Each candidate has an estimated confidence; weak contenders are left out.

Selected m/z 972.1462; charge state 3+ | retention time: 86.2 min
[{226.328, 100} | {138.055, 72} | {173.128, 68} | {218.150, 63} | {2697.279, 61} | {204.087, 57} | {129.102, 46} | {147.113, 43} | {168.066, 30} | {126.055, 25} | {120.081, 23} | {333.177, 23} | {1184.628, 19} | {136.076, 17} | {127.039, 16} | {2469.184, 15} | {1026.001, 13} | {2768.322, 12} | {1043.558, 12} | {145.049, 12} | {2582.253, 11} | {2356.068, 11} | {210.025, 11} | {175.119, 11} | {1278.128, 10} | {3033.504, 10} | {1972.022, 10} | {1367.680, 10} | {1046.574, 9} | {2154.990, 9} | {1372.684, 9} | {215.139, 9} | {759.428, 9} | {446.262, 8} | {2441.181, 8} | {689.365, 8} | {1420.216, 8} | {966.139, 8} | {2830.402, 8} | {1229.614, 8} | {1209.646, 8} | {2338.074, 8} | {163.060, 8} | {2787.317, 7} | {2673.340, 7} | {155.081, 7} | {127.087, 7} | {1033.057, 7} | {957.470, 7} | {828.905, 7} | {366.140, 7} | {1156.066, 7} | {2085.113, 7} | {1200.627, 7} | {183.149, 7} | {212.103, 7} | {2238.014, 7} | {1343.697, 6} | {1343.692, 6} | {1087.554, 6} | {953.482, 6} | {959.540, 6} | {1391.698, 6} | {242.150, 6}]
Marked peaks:
ion	m/z
y1 +K	147.11
y2 +A	218.15
y3 +D	333.18
y4 +L	446.26
b19	2356.07
b20 +L	2469.18
b21 +L	2582.25
b22 +D	2697.28
b23 +A	2768.32
y1-H2O	129.10
b2-NH3^2+	127.09
b3-H2O^2+	175.12
b18-NH3	2238.01
b19-H2O	2338.07
a20	2441.18
prec-H2O^3+	966.14
Likeliest peptide: RLPEQEEEEEEEEERVLTTLLDAK
P(correct): 0.60

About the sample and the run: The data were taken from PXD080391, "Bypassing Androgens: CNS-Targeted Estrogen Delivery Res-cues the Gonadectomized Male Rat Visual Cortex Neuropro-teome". Taxon: Rattus norvegicus. Sample details: strain: Brown Norway; material: visual cortex. Peptides were produced with trypsin as the protease. Source instrument: Orbitrap Exploris 480.